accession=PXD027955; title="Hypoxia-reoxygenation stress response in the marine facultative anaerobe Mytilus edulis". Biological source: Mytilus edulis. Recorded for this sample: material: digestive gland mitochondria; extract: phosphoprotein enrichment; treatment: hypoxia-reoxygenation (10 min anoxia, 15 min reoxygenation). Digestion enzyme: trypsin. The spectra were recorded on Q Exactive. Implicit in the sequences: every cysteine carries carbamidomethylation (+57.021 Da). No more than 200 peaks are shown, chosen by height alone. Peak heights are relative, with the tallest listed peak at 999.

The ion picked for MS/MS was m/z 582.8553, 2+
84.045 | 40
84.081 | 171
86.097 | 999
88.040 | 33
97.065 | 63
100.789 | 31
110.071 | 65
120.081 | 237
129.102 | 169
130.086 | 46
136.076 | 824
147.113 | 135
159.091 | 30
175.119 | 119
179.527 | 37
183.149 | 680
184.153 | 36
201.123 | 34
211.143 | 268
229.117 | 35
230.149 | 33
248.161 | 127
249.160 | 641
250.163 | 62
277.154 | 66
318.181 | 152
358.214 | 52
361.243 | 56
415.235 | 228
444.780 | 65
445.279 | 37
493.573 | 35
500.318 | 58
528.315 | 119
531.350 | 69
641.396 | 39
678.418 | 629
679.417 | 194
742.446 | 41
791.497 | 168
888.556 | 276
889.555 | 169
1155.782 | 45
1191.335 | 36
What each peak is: 147.113: y1+, 248.161: y2+, 361.243: y3+, 531.350: y5+, 678.418: y6+, 791.497: y7+, 888.556: y8+, 444.780: y8++, 277.154: b2+, 129.102: y1-H2O+, 130.086: y1-NH3+, 230.149: y2-H2O+, 249.160: a2+, 183.149: internal-IP-CO, 211.143: internal-IP, 318.181: internal-IFG, 358.214: internal-PIF, 415.235: internal-PIFG, 528.315: internal-PIFGI, 84.081: immonium K-NH3, 86.097: immonium L/I, 120.081: immonium F, 136.076: immonium Y, 184.153: internal-IP-CO iso1, 250.163: a2+ iso1, 445.279: y8++ iso1, 679.417: y6+ iso1, 889.555: y8+ iso1
Best match: YIPIFGILTK - 99%
Elemental formula: C59H93N11O13
Calculated mass: 1163.6954 Da
Share of listed intensity explained: 90%
Cleavages seen: 7 of 9
From protein: Uncharacterized protein (MEDL_12120, A0A8S3QNZ2)
Location: 792-801
Precursor neutral mass: 1163.696 Da